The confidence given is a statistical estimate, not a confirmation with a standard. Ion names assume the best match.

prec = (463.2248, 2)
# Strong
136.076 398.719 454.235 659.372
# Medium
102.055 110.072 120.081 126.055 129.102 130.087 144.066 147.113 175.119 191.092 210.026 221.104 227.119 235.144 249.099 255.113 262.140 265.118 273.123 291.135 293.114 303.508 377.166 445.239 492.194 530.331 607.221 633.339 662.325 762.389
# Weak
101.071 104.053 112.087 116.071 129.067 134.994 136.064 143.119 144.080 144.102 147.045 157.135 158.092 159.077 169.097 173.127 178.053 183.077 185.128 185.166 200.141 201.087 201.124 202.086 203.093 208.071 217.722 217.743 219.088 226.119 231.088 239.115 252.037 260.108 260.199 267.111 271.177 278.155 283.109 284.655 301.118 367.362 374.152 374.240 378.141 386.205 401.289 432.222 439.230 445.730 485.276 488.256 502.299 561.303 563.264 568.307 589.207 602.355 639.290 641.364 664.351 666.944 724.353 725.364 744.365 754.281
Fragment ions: 101.071: immonium Q, 102.055: immonium E, 104.053: immonium M, 129.102: y1-H2O, 130.087: y1-NH3, 136.076: immonium Y, 147.113: y1, 260.199: y2, 265.118: a2, 293.114: b2, 374.152: MQN internal, 374.240: y3, 485.276: y4-NH3, 502.299: y4, 633.339: y5, 744.365: y6-H2O, 762.389: y6
Call: YEMQNLK (prob. 99%)
Modifications: none
Chemical formula: C40H64N10O13S
Calculated monoisotopic mass: 924.4375 Da
Error: -2.7 ppm
Matched intensity: 27%
Bond coverage: 6 of 6
Source protein: S-layer homology domain-containing protein (KB449_35480, A0ABT6TTT8)
Neutral mass: 924.435 Da

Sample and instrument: The biological material was derived from Cohnella sp. Sample conditions: strain: 56 VKM B-36720; genome: JAZDQE000000000; material: culture supernatant (secretome); extract: in-gel tryptic digest. Digestion protease: trypsin. MS/MS on Q Exactive HF, fragmentation by HCD.